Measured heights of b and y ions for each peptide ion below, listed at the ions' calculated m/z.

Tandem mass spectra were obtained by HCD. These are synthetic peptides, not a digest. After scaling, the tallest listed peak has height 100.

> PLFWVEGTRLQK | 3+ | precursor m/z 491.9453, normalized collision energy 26
147.113 6 y1
211.144 27 b2
351.716 6 y6++
358.213 8 b3
416.238 2 y7++
465.772 12 y8++
544.292 6 b4
558.812 29 y9++
632.346 100 y10++
643.360 4 b5
645.404 3 y5
664.362 2 b11++
688.888 36 y11++
702.426 13 y6
831.468 19 y7
930.537 17 y8
1116.616 2 y9

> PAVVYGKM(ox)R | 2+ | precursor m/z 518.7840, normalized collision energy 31
169.097 100 b2
175.119 24 y1
268.166 94 b3
335.671 9 y5++
367.234 25 b4
385.205 8 y6++
434.739 41 y7++
450.249 4 y3
470.258 29 y8++
507.271 34 y4
530.297 7 b5
670.334 77 y5
769.403 73 y6
868.471 35 y7
939.508 19 y8

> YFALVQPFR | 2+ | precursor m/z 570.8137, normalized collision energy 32
175.119 18 y1
311.139 39 b2
322.187 1 y2
382.176 31 b3
419.240 20 y3
495.260 3 b4
547.299 23 y4
646.367 47 y5
759.451 32 y6
830.488 100 y7
977.557 14 y8

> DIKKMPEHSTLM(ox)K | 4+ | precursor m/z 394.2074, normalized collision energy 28
147.113 24 y1
229.118 12 b2
294.148 14 y2
298.160 4 y5++
308.678 12 b5++
320.160 18 y8+++
327.173 18 b8+++
356.183 4 b9+++
357.213 4 b3
366.689 16 y6++
407.232 22 y3
449.237 57 y11+++
479.737 100 y8++
485.308 8 b4
486.932 10 y12+++
490.255 35 b8++
508.280 10 y4
533.771 12 b9++
545.257 14 y9++
584.295 10 b10++
595.312 14 y5
609.305 10 y10++
616.349 6 b5
640.837 6 b11++
732.371 6 y6

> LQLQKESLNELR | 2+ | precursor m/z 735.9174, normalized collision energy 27
175.119 10 y1
242.150 100 b2
288.203 23 y2
355.234 24 b3
417.246 4 y3
483.293 9 b4
494.775 7 y8++
531.289 10 y4
558.804 4 y9++
592.320 1 b10++
611.388 4 b5
615.346 65 y10++
644.373 7 y5
679.375 22 y11++
731.405 41 y6
740.430 11 b6
827.462 2 b7
860.447 66 y7
940.546 3 b8
988.542 63 y8
1054.589 1 b9
1116.601 44 y9
1183.632 7 b10
1229.685 52 y10
1296.716 1 b11

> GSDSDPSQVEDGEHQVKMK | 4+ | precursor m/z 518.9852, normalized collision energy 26
145.061 17 b2
147.113 4 y1
260.088 3 b3
278.153 5 y2
347.120 3 b4
385.721 1 y6++
406.248 3 y3
433.884 6 y11+++
462.147 16 b5
478.753 12 y8++
505.317 3 y4
536.266 26 y9++
537.931 49 y14+++
559.199 4 b6
576.274 10 y15+++
600.788 67 y10++
633.375 1 y5
646.231 8 b7
650.322 100 y11++
714.351 24 y12++
757.867 14 y13++
770.434 3 y6
774.290 15 b8
806.393 32 y14++
863.907 8 y15++
956.498 3 y8
1071.525 1 y9

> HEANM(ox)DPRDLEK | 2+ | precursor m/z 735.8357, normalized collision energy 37
147.113 2 y1
267.109 43 b2
276.155 1 y2
338.146 6 b3
389.239 2 y3
452.189 3 b4
504.266 2 y4
714.251 13 b6
757.420 100 y6
1204.563 4 y10
1333.605 2 y11

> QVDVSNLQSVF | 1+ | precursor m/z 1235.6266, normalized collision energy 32
228.134 73 b2
343.161 82 b3
442.230 55 b4
529.262 100 b5